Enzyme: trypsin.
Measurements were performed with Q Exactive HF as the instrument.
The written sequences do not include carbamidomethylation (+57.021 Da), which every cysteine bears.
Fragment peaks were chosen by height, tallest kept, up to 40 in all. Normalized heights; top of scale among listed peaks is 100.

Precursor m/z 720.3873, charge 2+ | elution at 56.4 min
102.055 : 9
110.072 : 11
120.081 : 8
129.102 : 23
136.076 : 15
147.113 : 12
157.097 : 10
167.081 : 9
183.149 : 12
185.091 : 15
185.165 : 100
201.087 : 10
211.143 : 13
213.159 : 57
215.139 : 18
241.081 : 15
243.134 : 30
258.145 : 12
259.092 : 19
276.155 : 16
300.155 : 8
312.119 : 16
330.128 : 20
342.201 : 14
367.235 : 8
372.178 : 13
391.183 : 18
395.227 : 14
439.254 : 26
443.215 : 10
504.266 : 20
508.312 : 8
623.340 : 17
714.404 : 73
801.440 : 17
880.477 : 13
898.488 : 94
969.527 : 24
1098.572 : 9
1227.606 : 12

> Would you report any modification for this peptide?
No, none.

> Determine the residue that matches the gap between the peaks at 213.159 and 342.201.
Subtraction gives 129.042, which matches the residue mass of glutamate (E) (129.043).

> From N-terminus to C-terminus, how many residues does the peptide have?
The peptide has 13 residues.

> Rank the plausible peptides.
1) VLEEAPSPLLDEK [0.99]

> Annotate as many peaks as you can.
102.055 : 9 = imm(E)
110.072 : 11 = unassigned
120.081 : 8 = unassigned
129.102 : 23 = y1-H2O+
136.076 : 15 = unassigned
147.113 : 12 = y1+
157.097 : 10 = internal PS-CO
167.081 : 9 = internal PS-H2O
183.149 : 12 = internal PL-CO
185.091 : 15 = internal PS
185.165 : 100 = a2+
201.087 : 10 = internal EA
211.143 : 13 = internal PL
213.159 : 57 = b2+
215.139 : 18 = internal LE-CO
241.081 : 15 = internal EE-H2O
243.134 : 30 = internal LE
258.145 : 12 = y2-H2O+
259.092 : 19 = internal EE
276.155 : 16 = y2+
300.155 : 8 = unassigned
312.119 : 16 = internal EEA-H2O
330.128 : 20 = internal EEA
342.201 : 14 = b3+
367.235 : 8 = unassigned
372.178 : 13 = internal LEE
391.183 : 18 = y3+
395.227 : 14 = internal PSPL
439.254 : 26 = internal PLLD
443.215 : 10 = internal LEEA
504.266 : 20 = y4+
508.312 : 8 = internal PSPLL
623.340 : 17 = internal PSPLLD
714.404 : 73 = y6+
801.440 : 17 = y7+
880.477 : 13 = y8-H2O+
898.488 : 94 = y8+
969.527 : 24 = y9+
1098.572 : 9 = y10+
1227.606 : 12 = y11+

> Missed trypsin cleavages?
Count: 0.

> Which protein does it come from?
propionyl-CoA carboxylase (SAMN04488557_1054, A0A1I7N249, Hyphomicrobium facile), residues 256 to 268; it is shared, with other genes numbering 1.

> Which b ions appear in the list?
b2 and b3.

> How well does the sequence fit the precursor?
Calculated m/z: 720.3850; error: +3.1 ppm.